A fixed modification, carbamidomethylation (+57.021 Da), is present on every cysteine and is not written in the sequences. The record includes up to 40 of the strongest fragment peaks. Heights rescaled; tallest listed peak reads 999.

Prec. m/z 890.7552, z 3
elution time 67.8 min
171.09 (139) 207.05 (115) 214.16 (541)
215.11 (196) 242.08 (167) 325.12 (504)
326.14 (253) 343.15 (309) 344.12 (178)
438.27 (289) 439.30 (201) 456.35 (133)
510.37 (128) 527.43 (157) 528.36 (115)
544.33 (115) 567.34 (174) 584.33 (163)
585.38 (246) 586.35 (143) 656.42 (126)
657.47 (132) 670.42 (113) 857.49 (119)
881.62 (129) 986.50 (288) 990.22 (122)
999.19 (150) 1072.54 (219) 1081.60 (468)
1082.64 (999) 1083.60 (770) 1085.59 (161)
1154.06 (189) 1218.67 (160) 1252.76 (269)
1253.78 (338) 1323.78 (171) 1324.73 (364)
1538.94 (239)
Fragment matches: y4 at 510.37, y8 at 986.50, y9 +V at 1085.59, y16++ at 999.19, y18++ +YF at 1154.06, y19++ +E at 1218.67, y20++ +A at 1253.78, b4 at 527.43, y16-H2O++ at 990.22, b5-H2O at 656.42, a2 or y3++ at 207.05
ID: YAEYFLR[Label:13C(6)15N(4)]PMLQYVCDNSPEVR[Label:13C(6)15N(4)] (prob. 90%)
Mods: a heavy SILAC label on R7 and a heavy SILAC label on R21; Molecular formula: C107[13C]12H176N22[15N]8O35S2; Theoretical neutral mass: 2669.2521 Da; Error: -3.1 ppm; Intensity explained: 20%; Backbone bonds with an ion: 8 of 20; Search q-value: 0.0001; Protein: Importin-5 (IPO5, O00410); Location: 902-922; Taxon: Homo sapiens; Neutral mass: 2669.244 Da

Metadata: The analysed material came from Homo sapiens. Recorded for this sample: strain: HEK293 Flp-In T-REx; material: whole cell lysate; medium: SILAC DMEM high glucose with 10% dialyzed FBS; time: 72 h after siRNA transfection; silac mix: TRABD siRNA versus non-targeting siRNA. For digestion, trypsin was used. The spectra come from Orbitrap Ascend, and fragmentation was by HCD. Fragment tolerance: 0.5 m/z.